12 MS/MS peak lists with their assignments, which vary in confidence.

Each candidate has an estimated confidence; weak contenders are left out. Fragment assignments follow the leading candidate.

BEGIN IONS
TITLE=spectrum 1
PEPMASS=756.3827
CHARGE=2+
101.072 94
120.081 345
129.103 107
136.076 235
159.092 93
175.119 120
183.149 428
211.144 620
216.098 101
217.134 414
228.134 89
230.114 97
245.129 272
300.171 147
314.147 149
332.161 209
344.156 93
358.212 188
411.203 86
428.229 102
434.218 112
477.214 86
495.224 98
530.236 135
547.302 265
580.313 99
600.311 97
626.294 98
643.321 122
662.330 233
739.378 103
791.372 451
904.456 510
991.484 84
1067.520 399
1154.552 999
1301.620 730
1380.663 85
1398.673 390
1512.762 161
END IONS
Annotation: 175.12 [y_1 +R]; 434.22 [y_3 +QM]; 547.30 [y_4 +I]; 662.33 [y_5 +D]; 791.37 [y_6 +E]; 904.46 [y_7 +L]; 1067.52 [y_8 +Y]; 1154.55 [y_9 +S]; 1301.62 [y_10 +F]; 1398.67 [y_11 +P]; 211.14 [b_2 +IP]; 358.21 [b_3 +F]; 1380.66 [y_11-H2O]; 183.15 [a_2]; 217.13 [int(PF-CO)]; 245.13 [int(PF)]; 332.16 [int(PFS)]; 495.22 [int(PFSY)]; 101.07 [Q immonium]; 120.08 [F immonium]; 136.08 [Y immonium]
ID: IPFSYLEDIQMR
Confidence in the match: 0.99
Could also be: n/a
Precursor error: +1.2 ppm

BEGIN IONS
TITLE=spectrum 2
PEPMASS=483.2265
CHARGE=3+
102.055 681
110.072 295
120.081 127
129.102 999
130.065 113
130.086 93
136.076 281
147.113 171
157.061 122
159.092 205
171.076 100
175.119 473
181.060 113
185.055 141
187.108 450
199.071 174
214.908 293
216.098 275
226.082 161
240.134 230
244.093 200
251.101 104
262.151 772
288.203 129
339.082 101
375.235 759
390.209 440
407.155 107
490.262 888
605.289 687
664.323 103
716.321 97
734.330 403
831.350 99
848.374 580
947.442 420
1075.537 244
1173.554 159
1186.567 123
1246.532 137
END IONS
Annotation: 175.12 [y_1 +R]; 262.15 [y_2 +S]; 375.24 [y_3 +L]; 490.26 [y_4 +D]; 605.29 [y_5 +D]; 734.33 [y_6 +E]; 848.37 [y_7 +N]; 947.44 [y_8 +V]; 1075.54 [y_9 +K]; 244.09 [b_2 +NE]; 716.32 [y_6-H2O]; 831.35 [y_7-NH3]; 1186.57 [y_10-H2O]; 226.08 [b_2-H2O]; 216.10 [a_2]; 102.06 [E immonium]
ID: NEEKVNEDDLSR
Confidence in the match: 0.99
Could also be: n/a
Precursor error: -0.7 ppm

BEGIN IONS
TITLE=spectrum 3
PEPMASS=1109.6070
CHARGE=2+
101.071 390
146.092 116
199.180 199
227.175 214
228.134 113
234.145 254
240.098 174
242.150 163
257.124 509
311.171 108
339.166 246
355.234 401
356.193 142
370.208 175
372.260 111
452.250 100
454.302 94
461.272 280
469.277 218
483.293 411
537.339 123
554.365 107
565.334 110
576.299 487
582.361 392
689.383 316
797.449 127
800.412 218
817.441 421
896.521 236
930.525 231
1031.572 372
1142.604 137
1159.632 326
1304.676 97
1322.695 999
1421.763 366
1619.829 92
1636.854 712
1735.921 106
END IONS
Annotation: 234.15 [y_2 +SK]; 461.27 [y_4 +NI]; 576.30 [y_5 +D]; 689.38 [y_6 +I]; 817.44 [y_7 +Q]; 930.53 [y_8 +I]; 1031.57 [y_9 +T]; 1159.63 [y_10 +Q]; 1322.70 [y_11 +Y]; 1421.76 [y_12 +V]; 1636.85 [y_14 +SQ]; 1735.92 [y_15 +V]; 227.18 [b_2 +LL]; 355.23 [b_3 +Q]; 483.29 [b_4 +Q]; 582.36 [b_5 +V]; 797.45 [b_7 +SQ]; 896.52 [b_8 +V]; 800.41 [y_7-NH3]; 1142.60 [y_10-NH3]; 1304.68 [y_11-H2O]; 1619.83 [y_14-NH3]; 565.33 [b_5-NH3]; 199.18 [a_2]; 554.37 [a_5]; 228.13 [int(QV)]; 242.15 [int(LQ)]; 257.12 [int(QQ)]; 356.19 [int(QQV)]; 370.21 [int(LQQ)]; 469.28 [int(LQQV)]; 101.07 [Q immonium]
ID: LLQQVSQVYQTIQIDNISK
Confidence in the match: 0.99
Could also be: n/a
Precursor error: -0.5 ppm

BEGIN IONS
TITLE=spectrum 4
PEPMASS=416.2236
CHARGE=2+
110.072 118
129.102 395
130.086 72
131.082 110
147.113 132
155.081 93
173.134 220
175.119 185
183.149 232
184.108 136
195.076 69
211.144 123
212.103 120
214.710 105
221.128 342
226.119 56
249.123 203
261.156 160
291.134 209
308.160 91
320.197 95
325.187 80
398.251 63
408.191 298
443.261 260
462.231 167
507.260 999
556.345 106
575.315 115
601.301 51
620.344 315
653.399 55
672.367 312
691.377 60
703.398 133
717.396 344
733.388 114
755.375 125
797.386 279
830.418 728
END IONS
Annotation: 147.11 [y_1 +K]; 261.16 [y_2 +N]; 408.19 [y_3 +M(ox)]; 507.26 [y_4 +V]; 620.34 [y_5 +L]; 717.40 [y_6 +P]; 212.10 [b_2 +NP]; 325.19 [b_3 +L]; 129.10 [y_1-H2O]; 130.09 [y_1-NH3]; 443.26 [y_4-CH4SO]; 556.35 [y_5-CH4SO]; 653.40 [y_6-CH4SO]; 195.08 [b_2-NH3]; 308.16 [b_3-NH3]; 184.11 [a_2]
ID: NPLVM(ox)NK
Confidence in the match: 0.99
Could also be: n/a
Precursor error: +0.7 ppm

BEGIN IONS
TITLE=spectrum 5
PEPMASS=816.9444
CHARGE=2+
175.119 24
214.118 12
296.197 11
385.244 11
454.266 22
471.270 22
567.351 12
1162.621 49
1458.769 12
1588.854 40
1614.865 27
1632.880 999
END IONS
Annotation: 175.12 [y_1 +R]; 1162.62 [y_12]; 471.27 [b_4]; 1458.77 [b_15]; 1632.88 [precursor]
ID: TVNRPYGGVLSGSAVR
Confidence in the match: 0.60
Could also be: other, probability 0.40

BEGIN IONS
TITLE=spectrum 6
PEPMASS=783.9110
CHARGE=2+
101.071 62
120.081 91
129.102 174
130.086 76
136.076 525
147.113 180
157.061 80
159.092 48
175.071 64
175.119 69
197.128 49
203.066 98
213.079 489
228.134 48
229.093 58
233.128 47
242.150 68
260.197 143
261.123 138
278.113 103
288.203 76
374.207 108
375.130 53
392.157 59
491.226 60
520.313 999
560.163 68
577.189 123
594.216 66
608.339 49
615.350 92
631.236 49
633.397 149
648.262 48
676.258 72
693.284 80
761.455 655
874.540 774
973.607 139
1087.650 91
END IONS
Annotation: 147.11 [y_1 +K]; 260.20 [y_2 +L]; 520.31 [y_4 +PY]; 633.40 [y_5 +L]; 761.46 [y_7 +GA]; 874.54 [y_8 +I]; 973.61 [y_9 +V]; 1087.65 [y_10 +N]; 203.07 [b_2 +SD]; 594.22 [b_5 +YNN]; 693.28 [b_6 +V]; 129.10 [y_1-H2O]; 130.09 [y_1-NH3]; 577.19 [b_5-NH3]; 676.26 [b_6-NH3]; 175.07 [a_2]; 229.09 [int(NN)]; 233.13 [int(PY-CO)]; 242.15 [int(IGA)]; 261.12 [int(PY)]; 278.11 [int(YN)]; 374.21 [int(LPY)]; 392.16 [int(YNN)]; 491.23 [int(YNNV)]; 136.08 [Y immonium]
ID: SDYNNVIGALPYLK
Confidence in the match: 0.99
Could also be: n/a
Precursor error: -1.0 ppm

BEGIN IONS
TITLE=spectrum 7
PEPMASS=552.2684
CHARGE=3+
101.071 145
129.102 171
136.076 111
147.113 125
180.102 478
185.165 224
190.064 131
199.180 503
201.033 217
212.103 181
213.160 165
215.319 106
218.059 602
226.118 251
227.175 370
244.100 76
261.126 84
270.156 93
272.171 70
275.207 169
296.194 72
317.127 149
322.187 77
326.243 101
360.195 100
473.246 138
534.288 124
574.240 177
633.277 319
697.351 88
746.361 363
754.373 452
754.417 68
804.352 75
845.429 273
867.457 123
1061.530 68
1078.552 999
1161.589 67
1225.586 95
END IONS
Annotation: 147.11 [y_1 +K]; 275.21 [y_2 +K]; 534.29 [y_5 +GSD]; 697.35 [y_6 +Y]; 754.37 [y_7 +G]; 867.46 [y_8 +I]; 1078.55 [y_10 +PN]; 1225.59 [y_11 +M(ox)]; 218.06 [b_2 +GC(cam)]; 317.13 [b_3 +V]; 129.10 [y_1-H2O]; 1061.53 [y_10-NH3]; 1161.59 [y_11-CH4SO]; 190.06 [a_2]; 360.20 [int(VLM(ox))]; 136.08 [Y immonium]
ID: GC(cam)VLM(ox)PNIGYGSDKK
Confidence in the match: 0.99
Could also be: n/a
Precursor error: -1.3 ppm

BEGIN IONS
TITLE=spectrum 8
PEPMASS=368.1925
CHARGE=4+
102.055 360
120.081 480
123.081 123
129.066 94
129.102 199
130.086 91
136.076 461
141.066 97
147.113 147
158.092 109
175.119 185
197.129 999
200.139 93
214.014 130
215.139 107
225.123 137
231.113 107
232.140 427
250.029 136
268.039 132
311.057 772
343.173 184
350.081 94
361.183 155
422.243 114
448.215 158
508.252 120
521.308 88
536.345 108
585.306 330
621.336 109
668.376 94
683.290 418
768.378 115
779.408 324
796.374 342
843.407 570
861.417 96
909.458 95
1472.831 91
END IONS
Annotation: 175.12 [y_1 +R]; 232.14 [y_2 +G]; 361.18 [y_3 +E]; 448.22 [y_4 +S]; 683.29 [b_6]; 796.37 [b_7 +I]; 909.46 [b_8 +I]; 158.09 [y_1-NH3]; 343.17 [y_3-H2O]; 768.38 [a_7]; 102.06 [E immonium]; 136.08 [Y immonium]
ID: STHGYHIILSEGR
Confidence in the match: 0.99
Could also be: n/a
Precursor error: -0.9 ppm

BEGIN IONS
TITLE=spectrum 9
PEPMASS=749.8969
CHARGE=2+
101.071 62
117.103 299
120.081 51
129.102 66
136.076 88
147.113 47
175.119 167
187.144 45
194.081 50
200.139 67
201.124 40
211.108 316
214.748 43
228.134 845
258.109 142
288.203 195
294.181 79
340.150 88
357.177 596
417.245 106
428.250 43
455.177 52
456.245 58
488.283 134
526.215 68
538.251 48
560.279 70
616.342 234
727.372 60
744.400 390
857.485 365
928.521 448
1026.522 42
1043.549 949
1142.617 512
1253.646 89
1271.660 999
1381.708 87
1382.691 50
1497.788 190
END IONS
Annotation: 175.12 [y_1 +R]; 288.20 [y_2 +L]; 417.25 [y_3 +E]; 488.28 [y_4 +A]; 616.34 [y_5 +Q]; 744.40 [y_6 +Q]; 857.49 [y_7 +L]; 928.52 [y_8 +A]; 1043.55 [y_9 +D]; 1142.62 [y_10 +V]; 1271.66 [y_11 +E]; 228.13 [b_2 +VQ]; 357.18 [b_3 +E]; 456.25 [b_4 +V]; 727.37 [y_6-NH3]; 1026.52 [y_9-NH3]; 1253.65 [y_11-H2O]; 1381.71 [y_12-H2O]; 1382.69 [y_12-NH3]; 211.11 [b_2-NH3]; 340.15 [b_3-NH3]; 200.14 [a_2]; 428.25 [a_4]; 258.11 [int(QE)]; 101.07 [Q immonium]
ID: VQEVDALQQAELR
Confidence in the match: 0.99
Could also be: n/a
Precursor error: +0.4 ppm

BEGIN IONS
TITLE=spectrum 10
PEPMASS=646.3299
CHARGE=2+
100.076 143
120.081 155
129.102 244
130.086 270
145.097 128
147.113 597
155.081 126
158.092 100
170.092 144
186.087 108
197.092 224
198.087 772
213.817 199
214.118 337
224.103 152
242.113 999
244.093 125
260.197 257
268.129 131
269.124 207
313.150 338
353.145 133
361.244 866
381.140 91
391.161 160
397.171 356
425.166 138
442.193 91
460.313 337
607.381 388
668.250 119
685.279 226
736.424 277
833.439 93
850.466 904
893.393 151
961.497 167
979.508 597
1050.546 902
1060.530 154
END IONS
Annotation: nothing assigned
ID: unidentified

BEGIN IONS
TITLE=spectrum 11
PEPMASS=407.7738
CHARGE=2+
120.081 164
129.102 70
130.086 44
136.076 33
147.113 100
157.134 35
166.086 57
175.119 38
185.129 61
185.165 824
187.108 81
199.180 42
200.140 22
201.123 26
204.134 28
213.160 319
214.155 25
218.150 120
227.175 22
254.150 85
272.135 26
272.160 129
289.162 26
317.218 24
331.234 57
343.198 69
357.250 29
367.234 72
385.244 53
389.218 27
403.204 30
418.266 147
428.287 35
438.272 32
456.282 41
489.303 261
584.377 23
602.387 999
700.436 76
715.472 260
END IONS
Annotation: 147.11 [y_1 +K]; 218.15 [y_2 +A]; 331.23 [y_3 +L]; 418.27 [y_4 +S]; 489.30 [y_5 +A]; 602.39 [y_6 +L]; 715.47 [y_7 +L]; 213.16 [b_2 +VL]; 129.10 [y_1-H2O]; 130.09 [y_1-NH3]; 200.14 [y_2-H2O]; 201.12 [y_2-NH3]; 584.38 [y_6-H2O]; 185.17 [a_2]; 157.13 [int(LA-CO)]; 185.13 [int(LA)]; 199.18 [int(LL-CO)]; 227.18 [int(LL)]; 254.15 [int(LAS-H2O)]; 272.16 [int(LAS)]; 343.20 [int(ASLA)]; 385.24 [int(LLAS)]
ID: VLLASLAK
Confidence in the match: 0.99
Could also be: n/a
Precursor error: +0.8 ppm

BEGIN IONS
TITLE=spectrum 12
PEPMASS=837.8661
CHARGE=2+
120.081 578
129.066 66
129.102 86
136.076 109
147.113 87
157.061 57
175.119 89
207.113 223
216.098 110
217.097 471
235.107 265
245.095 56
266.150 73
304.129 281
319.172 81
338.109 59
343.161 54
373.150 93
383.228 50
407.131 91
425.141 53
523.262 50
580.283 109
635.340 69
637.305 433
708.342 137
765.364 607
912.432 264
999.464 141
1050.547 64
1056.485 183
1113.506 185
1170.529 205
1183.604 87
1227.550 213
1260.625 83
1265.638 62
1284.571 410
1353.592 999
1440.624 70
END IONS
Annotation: nothing assigned
ID: no confident match

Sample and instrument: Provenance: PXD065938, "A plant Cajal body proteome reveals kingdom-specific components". organism=Nicotiana benthamiana. Protease for the digest: trypsin. The peak lists were processed by MaxQuant, which moves fragments of known charge to their 1+ m/z.